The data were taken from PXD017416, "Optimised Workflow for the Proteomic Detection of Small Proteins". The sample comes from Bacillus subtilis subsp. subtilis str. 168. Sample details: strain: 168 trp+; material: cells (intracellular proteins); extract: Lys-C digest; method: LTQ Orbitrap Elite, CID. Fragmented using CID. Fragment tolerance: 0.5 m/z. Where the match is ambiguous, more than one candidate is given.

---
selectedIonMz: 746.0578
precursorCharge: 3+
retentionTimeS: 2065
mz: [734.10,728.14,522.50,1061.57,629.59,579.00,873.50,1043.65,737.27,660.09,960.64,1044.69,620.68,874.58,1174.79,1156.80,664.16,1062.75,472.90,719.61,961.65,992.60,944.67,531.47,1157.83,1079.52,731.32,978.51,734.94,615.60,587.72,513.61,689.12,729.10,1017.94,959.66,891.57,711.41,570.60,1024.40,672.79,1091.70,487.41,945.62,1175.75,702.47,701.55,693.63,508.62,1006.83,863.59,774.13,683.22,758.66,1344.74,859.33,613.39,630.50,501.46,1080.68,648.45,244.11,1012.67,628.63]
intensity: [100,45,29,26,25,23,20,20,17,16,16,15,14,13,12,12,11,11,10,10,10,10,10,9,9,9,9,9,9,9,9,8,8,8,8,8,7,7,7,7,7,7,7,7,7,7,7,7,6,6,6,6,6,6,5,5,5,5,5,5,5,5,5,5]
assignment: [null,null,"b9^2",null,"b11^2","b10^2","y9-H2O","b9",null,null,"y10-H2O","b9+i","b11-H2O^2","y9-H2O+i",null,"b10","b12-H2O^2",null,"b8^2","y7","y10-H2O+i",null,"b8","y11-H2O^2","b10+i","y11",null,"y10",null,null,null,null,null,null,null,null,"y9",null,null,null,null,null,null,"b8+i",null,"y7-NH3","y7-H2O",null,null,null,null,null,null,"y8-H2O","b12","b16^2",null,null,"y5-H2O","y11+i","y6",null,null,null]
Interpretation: AVIERFNNVLTSN(deam)GAEITGTK via the M+1 peak
Posterior probability: 85%
Next best: another sequence or form (confidence 15%)
Modified residues: deamidation on N13; Calculated monoisotopic mass: 2234.1543 Da; Bonds covered: 8 of 20; From protein: Small ribosomal subunit protein bS6 (rpsF, P21468); Residues: 21-41; Organism: Bacillus subtilis; Neutral mass: 2235.152 Da (M+1 peak); Stretches of unproven order: A1-N8, N13-G14, I17-K21